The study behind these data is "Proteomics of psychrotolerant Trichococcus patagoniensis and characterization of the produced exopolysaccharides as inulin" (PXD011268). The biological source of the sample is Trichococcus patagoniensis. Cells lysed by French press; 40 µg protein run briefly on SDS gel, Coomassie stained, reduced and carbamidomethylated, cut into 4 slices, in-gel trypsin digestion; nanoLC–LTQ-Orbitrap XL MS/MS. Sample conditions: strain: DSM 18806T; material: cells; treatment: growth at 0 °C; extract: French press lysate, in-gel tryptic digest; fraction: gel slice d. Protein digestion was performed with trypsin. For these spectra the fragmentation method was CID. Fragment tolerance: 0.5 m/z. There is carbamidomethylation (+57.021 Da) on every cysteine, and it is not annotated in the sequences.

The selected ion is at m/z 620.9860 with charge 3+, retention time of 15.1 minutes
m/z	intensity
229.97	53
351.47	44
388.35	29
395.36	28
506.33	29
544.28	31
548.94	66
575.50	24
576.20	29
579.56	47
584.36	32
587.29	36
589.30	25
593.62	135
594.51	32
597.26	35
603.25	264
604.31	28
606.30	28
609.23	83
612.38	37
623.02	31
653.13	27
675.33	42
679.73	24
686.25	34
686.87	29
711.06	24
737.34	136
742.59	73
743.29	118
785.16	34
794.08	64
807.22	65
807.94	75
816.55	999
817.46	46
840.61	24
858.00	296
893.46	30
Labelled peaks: 229.97: b2; 388.35: y3; 544.28: b9++; 593.62: b10++; 603.25: b5-NH3; 604.31: b5-NH3 isotope; 675.33: y6; 737.34: b13++; 743.29: y13++; 794.08: b14++; 816.55: y14++; 858.00: b15++
Candidate: TQFNETTKHVGDDLKK - 99%
Chemical formula: C80H129N23O28; Monoisotopic mass: 1859.9377 Da; Precursor error: -0.8 ppm; Matched intensity: 67%; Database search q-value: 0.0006; From protein: Gas vesicle protein (C8U37_109117, A0A2T5IKJ0); Precursor neutral mass: 1859.936 Da; Order not shown by the fragments: T1-Q2, N4-H9, G11-D13